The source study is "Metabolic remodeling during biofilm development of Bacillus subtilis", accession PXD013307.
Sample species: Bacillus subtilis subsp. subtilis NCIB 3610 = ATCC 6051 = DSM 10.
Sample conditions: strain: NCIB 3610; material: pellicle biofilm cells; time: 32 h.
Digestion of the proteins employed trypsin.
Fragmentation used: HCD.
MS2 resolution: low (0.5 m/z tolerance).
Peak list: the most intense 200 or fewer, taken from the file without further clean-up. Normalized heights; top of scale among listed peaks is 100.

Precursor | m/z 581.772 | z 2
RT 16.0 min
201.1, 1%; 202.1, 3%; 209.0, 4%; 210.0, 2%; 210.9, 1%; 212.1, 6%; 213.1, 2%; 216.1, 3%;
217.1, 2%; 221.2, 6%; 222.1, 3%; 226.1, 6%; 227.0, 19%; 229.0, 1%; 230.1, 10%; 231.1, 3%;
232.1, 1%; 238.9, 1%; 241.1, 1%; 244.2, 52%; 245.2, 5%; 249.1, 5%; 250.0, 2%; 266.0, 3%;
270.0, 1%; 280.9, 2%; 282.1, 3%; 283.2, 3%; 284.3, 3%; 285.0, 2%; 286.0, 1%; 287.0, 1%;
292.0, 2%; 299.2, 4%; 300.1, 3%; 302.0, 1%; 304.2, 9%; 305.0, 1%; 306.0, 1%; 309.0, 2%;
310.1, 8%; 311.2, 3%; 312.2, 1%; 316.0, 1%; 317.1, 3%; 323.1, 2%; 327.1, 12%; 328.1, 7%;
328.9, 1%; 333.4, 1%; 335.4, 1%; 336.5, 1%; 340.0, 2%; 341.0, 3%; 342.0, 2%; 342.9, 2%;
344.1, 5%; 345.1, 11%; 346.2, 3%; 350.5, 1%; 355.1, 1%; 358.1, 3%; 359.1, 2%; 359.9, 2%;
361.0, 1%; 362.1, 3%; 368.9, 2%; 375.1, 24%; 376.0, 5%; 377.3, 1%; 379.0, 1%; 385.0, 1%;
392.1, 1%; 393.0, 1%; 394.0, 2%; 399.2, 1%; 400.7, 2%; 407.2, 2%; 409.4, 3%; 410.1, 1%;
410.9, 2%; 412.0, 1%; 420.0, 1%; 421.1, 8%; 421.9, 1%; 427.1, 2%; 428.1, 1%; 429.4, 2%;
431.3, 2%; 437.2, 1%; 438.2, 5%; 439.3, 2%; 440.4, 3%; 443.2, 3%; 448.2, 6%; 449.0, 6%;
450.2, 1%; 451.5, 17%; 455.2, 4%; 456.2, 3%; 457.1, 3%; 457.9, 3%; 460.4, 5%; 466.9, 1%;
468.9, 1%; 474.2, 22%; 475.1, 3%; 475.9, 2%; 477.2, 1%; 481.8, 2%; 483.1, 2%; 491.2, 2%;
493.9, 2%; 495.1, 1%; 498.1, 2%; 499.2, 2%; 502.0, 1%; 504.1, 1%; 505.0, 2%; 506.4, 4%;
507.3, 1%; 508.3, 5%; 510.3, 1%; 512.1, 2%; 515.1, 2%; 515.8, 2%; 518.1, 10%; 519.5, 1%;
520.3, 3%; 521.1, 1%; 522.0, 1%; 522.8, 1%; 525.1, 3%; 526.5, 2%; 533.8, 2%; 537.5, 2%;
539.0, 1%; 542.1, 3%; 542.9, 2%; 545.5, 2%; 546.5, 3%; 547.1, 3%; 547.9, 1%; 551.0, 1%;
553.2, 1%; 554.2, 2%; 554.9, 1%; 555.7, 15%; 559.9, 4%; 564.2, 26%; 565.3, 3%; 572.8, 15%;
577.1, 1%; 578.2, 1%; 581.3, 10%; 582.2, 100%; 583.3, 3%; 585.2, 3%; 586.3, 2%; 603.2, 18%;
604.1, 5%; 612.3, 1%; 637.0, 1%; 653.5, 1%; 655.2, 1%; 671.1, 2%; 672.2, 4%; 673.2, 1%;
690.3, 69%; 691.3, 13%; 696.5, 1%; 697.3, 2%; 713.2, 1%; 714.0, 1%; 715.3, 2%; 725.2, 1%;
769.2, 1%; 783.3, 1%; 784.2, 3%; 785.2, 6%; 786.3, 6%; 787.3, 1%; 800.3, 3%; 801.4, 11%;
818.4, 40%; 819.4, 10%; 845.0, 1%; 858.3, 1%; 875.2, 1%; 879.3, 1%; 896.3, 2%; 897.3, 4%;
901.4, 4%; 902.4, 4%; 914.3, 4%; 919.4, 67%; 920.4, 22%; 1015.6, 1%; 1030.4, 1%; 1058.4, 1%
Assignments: 304.2 [y2], 375.1 [y3], 474.2 [y4], 603.2 [y5], 690.3 [y6], 818.4 [y7], 919.4 [y8], 244.2 [b2], 345.1 [b3], 585.2 [y5-H2O], 801.4 [y7-NH3], 901.4 [y8-H2O], 226.1 [b2-H2O], 227.0 [b2-NH3], 327.1 [b3-H2O], 455.2 [b4-H2O], 216.1 [a2], 317.1 [a3], 572.8 [prec-H2O^2], 376.0 [y3 13C], 475.1 [y4 13C], 604.1 [y5 13C], 691.3 [y6 13C], 819.4 [y7 13C], 920.4 [y8 13C]
Proposed peptides:
1. DQTQSEVAER, probability 0.99
Modified residues: none
Cleavages seen: 7 of 9
Source protein: RNA polymerase sigma-F factor (sigF, P07860)
Precursor neutral mass: 1161.529 Da